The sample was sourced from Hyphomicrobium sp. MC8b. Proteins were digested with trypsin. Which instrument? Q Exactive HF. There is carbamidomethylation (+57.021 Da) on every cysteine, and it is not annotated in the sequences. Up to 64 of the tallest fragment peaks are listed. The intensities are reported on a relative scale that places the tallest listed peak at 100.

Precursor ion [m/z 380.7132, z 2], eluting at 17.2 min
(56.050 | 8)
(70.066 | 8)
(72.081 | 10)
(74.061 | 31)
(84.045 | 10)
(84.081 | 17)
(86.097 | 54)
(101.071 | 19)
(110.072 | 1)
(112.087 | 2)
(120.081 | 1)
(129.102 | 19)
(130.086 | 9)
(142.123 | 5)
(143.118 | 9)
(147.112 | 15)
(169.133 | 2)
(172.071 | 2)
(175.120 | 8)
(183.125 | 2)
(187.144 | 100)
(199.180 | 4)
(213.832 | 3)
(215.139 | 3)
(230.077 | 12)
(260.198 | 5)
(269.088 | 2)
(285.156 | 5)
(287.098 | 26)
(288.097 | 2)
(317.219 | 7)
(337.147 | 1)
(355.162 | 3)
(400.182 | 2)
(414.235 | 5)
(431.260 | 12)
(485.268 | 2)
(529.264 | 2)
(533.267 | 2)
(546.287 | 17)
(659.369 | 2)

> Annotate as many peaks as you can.
74.061,a1
84.081,K-NH3 immonium
86.097,L/I immonium
129.102,y1-H2O
130.086,y1-NH3
147.112,y1
172.071,int NG
187.144,a2
215.139,b2
230.077,int DN
260.198,y2
285.156,int NGL
287.098,int DNG
317.219,y3
400.182,int LDNG
414.235,y4-NH3
431.260,y4
529.264,y5-NH3
546.287,y5
659.369,y6

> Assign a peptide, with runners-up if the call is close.
#1 TLDNGLK | confident

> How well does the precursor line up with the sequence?
Since the calculated m/z is 380.7136, the error works out to -1.1 ppm.

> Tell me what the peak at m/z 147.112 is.
The ion at m/z 147.112 is y1, corresponding to the last residue (K), charge 1+.

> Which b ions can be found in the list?
b2.